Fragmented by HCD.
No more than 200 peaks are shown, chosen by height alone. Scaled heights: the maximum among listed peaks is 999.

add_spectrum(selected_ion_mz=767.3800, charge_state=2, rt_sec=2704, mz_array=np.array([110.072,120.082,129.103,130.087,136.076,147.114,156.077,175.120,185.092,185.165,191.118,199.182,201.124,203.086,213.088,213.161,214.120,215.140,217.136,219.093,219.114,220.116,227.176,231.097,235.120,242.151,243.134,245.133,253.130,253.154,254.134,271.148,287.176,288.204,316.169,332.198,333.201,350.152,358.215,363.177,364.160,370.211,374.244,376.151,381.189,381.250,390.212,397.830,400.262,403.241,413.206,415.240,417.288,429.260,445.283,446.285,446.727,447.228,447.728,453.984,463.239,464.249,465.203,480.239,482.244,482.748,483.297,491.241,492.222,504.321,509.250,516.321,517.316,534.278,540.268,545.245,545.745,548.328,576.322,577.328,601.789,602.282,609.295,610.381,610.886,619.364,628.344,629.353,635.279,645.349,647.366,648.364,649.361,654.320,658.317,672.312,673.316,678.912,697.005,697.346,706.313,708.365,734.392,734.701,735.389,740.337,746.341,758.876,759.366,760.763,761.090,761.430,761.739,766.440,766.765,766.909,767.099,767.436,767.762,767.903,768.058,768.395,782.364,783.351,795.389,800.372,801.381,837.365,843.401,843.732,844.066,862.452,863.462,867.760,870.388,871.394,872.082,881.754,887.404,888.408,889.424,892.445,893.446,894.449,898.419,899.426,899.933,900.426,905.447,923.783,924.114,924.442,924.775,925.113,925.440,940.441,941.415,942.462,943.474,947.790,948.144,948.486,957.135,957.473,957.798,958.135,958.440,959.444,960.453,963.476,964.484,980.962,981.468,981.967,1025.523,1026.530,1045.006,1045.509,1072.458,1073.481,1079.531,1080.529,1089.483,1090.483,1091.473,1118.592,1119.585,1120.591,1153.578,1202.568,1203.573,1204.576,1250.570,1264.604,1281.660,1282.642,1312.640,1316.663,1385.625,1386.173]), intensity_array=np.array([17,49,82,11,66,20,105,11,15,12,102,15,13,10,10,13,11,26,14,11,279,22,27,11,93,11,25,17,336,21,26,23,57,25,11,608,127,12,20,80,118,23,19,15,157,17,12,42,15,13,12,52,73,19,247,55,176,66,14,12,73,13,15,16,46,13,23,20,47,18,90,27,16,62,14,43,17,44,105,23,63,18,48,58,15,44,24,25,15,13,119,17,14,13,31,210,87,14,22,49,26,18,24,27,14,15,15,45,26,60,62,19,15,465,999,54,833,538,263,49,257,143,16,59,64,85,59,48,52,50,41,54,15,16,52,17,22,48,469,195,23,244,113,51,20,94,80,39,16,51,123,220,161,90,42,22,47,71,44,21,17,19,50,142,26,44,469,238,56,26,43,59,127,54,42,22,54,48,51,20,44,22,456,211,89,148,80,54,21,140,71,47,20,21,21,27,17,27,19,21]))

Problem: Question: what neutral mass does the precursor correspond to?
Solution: Subtract 1.00728 from the m/z and multiply the result by 2: 1532.745 Da.

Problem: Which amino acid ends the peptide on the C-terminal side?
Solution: It is histidine (H).

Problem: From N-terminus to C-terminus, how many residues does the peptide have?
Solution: Number of residues: 13.

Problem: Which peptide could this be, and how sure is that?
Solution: AFLLMASQYQQPH
Probability correct: 0.99

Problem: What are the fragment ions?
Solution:
* 156.077 = y1 +H
* 253.130 = y2 +P
* 381.189 = y3 +Q
* 509.250 = y4 +Q
* 672.312 = y5 +Y
* 800.372 = y6 +Q
* 887.404 = y7 +S
* 958.440 = y8 +A
* 1089.483 = y9 +M
* 545.245 = y9++
* 1202.568 = y10 +L
* 601.789 = y10++
* 219.114 = b2 +AF
* 332.198 = b3 +L
* 445.283 = b4 +L
* 576.322 = b5 +M
* 647.366 = b6 +A
* 734.392 = b7 +S
* 862.452 = b8 +Q
* 1025.523 = b9 +Y
* 1153.578 = b10 +Q
* 235.120 = y2-H2O
* 363.177 = y3-H2O
* 364.160 = y3-NH3
* 491.241 = y4-H2O
* 492.222 = y4-NH3
* 783.351 = y6-NH3
* 941.415 = y8-NH3
* 1072.458 = y9-NH3
* 629.353 = b6-H2O
* 1264.604 = b11-NH3
* 191.118 = a2
* 417.288 = a4
* 548.328 = a5
* 619.364 = a6
* 758.876 = parent-NH3++
* 199.182 = internal-LL-CO
* 203.086 = internal-MA
* 217.136 = internal-LM-CO
* 227.176 = internal-LL
* 245.133 = internal-LM
* 316.169 = internal-LMA
* 358.215 = internal-LLM
* 374.244 = internal-FLL
* 110.072 = immonium H
* 120.082 = immonium F
* 136.076 = immonium Y
* 220.116 = b2 isotope
* 254.134 = y2 isotope
* 333.201 = b3 isotope
* 446.285 = b4 isotope
* 545.745 = y9++ isotope
* 577.328 = b5 isotope
* 648.364 = b6 isotope
* 673.316 = y5 isotope
* 735.389 = b7 isotope
* 801.381 = y6 isotope
* 863.462 = b8 isotope
* 888.408 = y7 isotope
* 959.444 = y8 isotope
* 960.453 = y8 2nd isotope
* 1026.530 = b9 isotope
* 1090.483 = y9 isotope
* 1203.573 = y10 isotope
* 1204.576 = y10 2nd isotope

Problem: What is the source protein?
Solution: Adenylyl cyclase-associated protein 2 (CAP2, P40123), residues 87 to 99.